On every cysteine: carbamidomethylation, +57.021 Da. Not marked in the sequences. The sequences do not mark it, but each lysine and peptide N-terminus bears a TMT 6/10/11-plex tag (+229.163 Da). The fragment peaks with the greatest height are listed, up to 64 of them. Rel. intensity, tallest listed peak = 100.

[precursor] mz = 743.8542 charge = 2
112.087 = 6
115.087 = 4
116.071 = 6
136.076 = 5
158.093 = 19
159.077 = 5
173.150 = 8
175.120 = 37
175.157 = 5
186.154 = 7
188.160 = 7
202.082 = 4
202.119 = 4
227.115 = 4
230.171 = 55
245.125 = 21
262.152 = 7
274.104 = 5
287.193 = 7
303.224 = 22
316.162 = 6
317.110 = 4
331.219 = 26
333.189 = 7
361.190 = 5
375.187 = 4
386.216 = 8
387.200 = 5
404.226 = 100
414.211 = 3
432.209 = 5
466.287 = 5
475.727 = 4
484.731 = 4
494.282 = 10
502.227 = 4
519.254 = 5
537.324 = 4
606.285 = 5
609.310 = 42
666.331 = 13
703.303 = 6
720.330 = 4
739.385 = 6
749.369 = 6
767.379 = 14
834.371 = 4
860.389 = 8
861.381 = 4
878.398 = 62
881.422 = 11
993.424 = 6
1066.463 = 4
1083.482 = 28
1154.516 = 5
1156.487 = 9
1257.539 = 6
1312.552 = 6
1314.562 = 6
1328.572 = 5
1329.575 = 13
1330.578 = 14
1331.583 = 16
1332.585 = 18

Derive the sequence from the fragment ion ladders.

The neutral mass calculated from the precursor m/z 743.8542 and charge 2+ is 1485.694 Da.

The y ions, taken from the C-terminus, build up from water plus a proton (19.018):
y1 175.120: +156.102 = R
y2 262.152: +87.032 = S
y3 333.189: +71.037 = A
y4 404.226: +71.037 = A
y5 519.254: +115.028 = D
y6 606.285: +87.031 = S
y7 720.330: +114.045 = N
y9 878.398: +158.068 = possibly A + S, or G + T (order not shown)
y10 993.424: +115.026 = perhaps D
y11 1156.487: +163.063 = Y
Remaining mass between the last y ion and MH+: 330.21 = T with the terminal +229.16

b ions in order from the N-terminus, measured from a proton (1.007):
b1 331.219: +330.212 = T with the terminal +229.16
b2 494.282: +163.063 = Y
b3 609.310: +115.028 = perhaps D
b4 666.331: +57.021 = G
b5 767.379: +101.048 = T
b6 881.422: +114.043 = N
b8 1083.482: +202.060 = possibly A + M, or D + S (order not shown)
b9 1154.516: +71.034 = A
(MH+ - H2O) less the final b ion: 314.17 = a gap, left open

Putting the steps together: TY{115.028}GTNSDAASR. This is not a full sequence.

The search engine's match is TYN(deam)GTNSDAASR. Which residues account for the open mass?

115.028 Da is N(deam), whose residues add up to 115.027.
Peptide mass: 1485.690 Da (calculated).

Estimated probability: 99%
Ion assignments: imm R-NH3 at 112.087 | imm Y at 136.076 | y1-NH3 at 158.093 | int(GT) at 159.077 | y1 at 175.120 | int(NS) at 202.082 | whole tag at 230.171 | y2-NH3 at 245.125 | y2 at 262.152 | int(N(deam)GT) at 274.104 | a1 at 303.224 | y3-NH3 at 316.162 | int(NSD) at 317.110 | b1 at 331.219 | y3 at 333.189 | y4-H2O at 386.216 | y4-NH3 at 387.200 | y4 at 404.226 | a2 at 466.287 | b2 at 494.282 | y5-NH3 at 502.227 | y5 at 519.254 | y6 at 606.285 | b3 at 609.310 | b4 at 666.331 | y7-NH3 at 703.303 | y7 at 720.330 | a5 at 739.385 | b5-H2O at 749.369 | b5 at 767.379 | y9-H2O at 860.389 | y9-H2O iso1 at 861.381 | y9 at 878.398 | b6 at 881.422 | y10 at 993.424 | b8-NH3 at 1066.463 | b8 at 1083.482 | b9 at 1154.516 | y11 at 1156.487